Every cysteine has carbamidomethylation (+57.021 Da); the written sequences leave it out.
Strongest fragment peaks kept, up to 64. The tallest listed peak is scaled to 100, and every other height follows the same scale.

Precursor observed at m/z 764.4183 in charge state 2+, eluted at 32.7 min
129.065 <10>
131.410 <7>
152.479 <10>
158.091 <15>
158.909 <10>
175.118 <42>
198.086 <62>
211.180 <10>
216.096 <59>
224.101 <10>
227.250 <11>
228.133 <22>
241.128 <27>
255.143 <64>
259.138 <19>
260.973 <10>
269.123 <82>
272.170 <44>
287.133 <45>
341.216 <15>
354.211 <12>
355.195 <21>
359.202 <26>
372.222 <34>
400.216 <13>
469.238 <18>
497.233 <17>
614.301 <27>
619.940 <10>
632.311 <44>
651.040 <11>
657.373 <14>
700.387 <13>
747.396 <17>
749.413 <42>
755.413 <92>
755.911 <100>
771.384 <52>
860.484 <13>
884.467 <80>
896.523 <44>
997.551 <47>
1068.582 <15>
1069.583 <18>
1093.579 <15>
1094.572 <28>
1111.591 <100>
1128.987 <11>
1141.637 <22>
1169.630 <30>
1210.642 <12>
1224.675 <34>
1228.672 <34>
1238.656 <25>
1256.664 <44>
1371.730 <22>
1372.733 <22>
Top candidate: AGSALNLLRW[+15.9949]ASPR, probability 75%
Peak identities: b2 (129.065), y1-NH3 (158.091), y1 (175.118), b3-H2O (198.086), b3 (216.096), LN internal (228.133), y2-NH3 (255.143), a4 (259.138), b4-H2O (269.123), y2 (272.170), b4 (287.133), LNL internal (341.216), y3 (359.202), a5 (372.222), b5 (400.216), b6-NH3 (497.233), y5-H2O (614.301), y5 (632.311), y12^2 (700.387), prec-H2O^2 (755.413), prec-NH3^2 (755.911), y6-NH3 (771.384), y7-NH3 (884.467), b9 (896.523), y8-NH3 (997.551), y9-NH3 (1111.591), a11 (1141.637), b11 (1169.630), y10-NH3 (1224.675), a12 (1228.672), b12-H2O (1238.656), b12 (1256.664)

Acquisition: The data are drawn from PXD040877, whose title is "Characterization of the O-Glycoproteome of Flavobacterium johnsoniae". Species sampled: Flavobacterium johnsoniae UW101. The study characterises the O-glycoproteome of the gliding Bacteroidota bacterium Flavobacterium johnsoniae, identifying glycosylation sites and the major glycan structure. Cells were fractionated into membrane (cell envelope), soluble and culture fluid fractions. Each fraction was separated by SDS-PAGE into 12 bands and analysed. Sample details: strain: UW101; material: soluble fraction; extract: SDS-PAGE gel bands, trypsin digest. Proteolytic enzyme: trypsin. Note that the instrument was Orbitrap Fusion Lumos.